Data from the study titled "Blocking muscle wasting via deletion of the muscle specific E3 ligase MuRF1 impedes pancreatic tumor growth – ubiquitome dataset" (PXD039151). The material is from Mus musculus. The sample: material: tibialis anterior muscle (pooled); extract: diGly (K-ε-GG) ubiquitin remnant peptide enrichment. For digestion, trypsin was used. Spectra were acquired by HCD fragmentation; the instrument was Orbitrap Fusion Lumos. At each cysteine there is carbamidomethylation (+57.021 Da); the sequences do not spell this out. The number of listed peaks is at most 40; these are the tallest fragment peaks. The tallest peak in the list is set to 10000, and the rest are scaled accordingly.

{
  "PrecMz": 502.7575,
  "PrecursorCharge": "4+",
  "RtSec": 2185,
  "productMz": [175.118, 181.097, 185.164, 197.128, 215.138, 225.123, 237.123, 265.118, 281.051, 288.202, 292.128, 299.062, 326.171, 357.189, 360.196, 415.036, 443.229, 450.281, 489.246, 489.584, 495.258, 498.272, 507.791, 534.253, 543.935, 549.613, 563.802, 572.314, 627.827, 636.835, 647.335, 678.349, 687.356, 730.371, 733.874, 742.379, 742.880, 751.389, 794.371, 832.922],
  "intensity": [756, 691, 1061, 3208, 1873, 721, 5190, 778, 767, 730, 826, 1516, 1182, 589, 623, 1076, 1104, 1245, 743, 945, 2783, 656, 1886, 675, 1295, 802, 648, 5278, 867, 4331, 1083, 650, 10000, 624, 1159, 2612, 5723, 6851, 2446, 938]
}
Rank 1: ELTYQTEEDRK(gg)NVLR - 0.99
Formula: C84H138N26O31
Matched intensity: 70%
Bond coverage: 9 of 14
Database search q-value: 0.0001
Measured neutral mass: 2007.001 Da
Residues the ladder does not order: E1-T3, R10-V13
Fragment matches: 687.356 y(10)(2+) | 751.389 y(11)(2+) | 742.880 y(11)-17(2+) | 572.314 y(8)(2+) | 237.123 int. TY-28 | 636.835 y(9)(2+) | 742.379 y(11)-18(2+) | 507.791 y(7)(2+) | 215.138 a(2) | 450.281 y(6)(2+) | 326.171 b(3)-18 | 832.922 y(12)(2+) | 627.827 y(9)-18(2+) | 292.128 int. YQ | 265.118 int. TY | 175.118 y(1) | 288.202 y(2) | 225.123 b(2)-18 | 678.349 y(10)-18(2+) | 563.802 y(8)-17(2+) | 357.189 int. K(gg)N